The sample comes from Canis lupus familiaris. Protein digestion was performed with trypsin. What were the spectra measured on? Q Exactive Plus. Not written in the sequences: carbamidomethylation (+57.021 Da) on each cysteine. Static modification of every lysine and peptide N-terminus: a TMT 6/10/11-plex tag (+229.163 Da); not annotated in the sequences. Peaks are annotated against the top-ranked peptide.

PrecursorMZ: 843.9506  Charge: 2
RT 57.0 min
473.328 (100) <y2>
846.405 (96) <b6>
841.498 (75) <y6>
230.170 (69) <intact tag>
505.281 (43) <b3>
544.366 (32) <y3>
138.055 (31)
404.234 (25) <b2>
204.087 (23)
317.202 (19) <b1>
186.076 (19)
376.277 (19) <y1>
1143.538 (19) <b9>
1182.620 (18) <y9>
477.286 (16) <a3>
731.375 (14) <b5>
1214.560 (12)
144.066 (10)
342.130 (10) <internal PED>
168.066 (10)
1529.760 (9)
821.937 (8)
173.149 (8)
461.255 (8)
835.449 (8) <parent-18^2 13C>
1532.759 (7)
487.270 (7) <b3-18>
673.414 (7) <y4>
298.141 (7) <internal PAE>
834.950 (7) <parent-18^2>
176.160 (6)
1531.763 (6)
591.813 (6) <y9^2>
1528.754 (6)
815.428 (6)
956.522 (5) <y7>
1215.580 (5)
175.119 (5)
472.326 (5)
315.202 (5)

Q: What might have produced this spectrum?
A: SSTPEDPAEAPK
Probability: 99%

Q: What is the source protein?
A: Brevican core protein (BCAN, A0A8C0T5U2), residues 426 to 437.

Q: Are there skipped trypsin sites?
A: No, none.

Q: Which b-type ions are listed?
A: b1, b2, b3, b5, b6 and b9.